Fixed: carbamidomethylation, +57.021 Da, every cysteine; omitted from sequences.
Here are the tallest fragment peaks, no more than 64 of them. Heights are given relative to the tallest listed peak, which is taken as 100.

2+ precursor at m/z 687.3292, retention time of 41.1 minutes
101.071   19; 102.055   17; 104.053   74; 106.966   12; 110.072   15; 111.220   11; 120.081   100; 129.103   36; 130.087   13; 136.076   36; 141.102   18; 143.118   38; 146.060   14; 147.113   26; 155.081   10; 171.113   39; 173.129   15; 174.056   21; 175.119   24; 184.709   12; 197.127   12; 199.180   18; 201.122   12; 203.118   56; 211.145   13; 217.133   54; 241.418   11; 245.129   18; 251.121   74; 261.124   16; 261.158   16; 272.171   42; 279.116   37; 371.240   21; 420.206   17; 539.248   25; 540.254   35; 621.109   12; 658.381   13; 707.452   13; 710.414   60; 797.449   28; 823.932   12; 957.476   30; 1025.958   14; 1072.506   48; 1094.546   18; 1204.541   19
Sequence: GLMDCSPIEVPR 99%
Mods: only the fixed ones; Formula: C57H96N16O19S2; Theoretical neutral mass: 1372.6479 Da; Mass error: -3.0 ppm; Matched intensity: 33%; Backbone bonds with an ion: 8 of 11; Neutral mass: 1372.644 Da; Specificity: one end was not made by the enzyme
Interpreted peaks:
imm. E 102.055
imm. M 104.053
a2 143.118
b2 171.113
y1 175.119
y2 272.171
y3 371.240
y6 710.414
y7 797.449
y8 957.476
y9 1072.506

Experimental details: Digestion: trypsin. The mass spectrometer used was Q Exactive HF, with HCD as the fragmentation method.